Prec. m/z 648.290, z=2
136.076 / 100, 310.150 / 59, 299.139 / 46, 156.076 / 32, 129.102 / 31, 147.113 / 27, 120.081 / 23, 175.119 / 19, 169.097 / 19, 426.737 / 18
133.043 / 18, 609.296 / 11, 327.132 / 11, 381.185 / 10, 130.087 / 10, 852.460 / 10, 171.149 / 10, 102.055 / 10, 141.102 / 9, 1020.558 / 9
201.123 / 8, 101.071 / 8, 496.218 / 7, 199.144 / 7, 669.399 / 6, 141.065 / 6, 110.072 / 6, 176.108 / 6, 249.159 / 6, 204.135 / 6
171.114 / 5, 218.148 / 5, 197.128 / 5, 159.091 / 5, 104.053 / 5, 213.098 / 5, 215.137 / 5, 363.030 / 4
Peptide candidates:
1. YYC[Carbamidomethyl]TVIDAPGH - near certain
Bonds covered: 7 of 10 | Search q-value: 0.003 | Residues whose order the peaks leave open: C3-V5
Annotated peaks: 110.072 [imm(H)]; 133.043 [imm(C(cam))]; 136.076 [imm(Y)]; 141.102 [internal AP-CO]; 156.076 [y1]; 169.097 [internal AP]; 201.123 [internal TV]; 213.098 [y2]; 299.139 [a2]; 310.150 [y3]; 327.132 [b2]; 381.185 [y4]; 496.218 [y5]; 609.296 [y6]

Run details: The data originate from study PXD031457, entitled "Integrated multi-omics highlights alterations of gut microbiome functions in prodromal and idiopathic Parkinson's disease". Experimental condition: organism: human gut metagenome; material: feces. Protease: trypsin. Spectra from Q Exactive HF.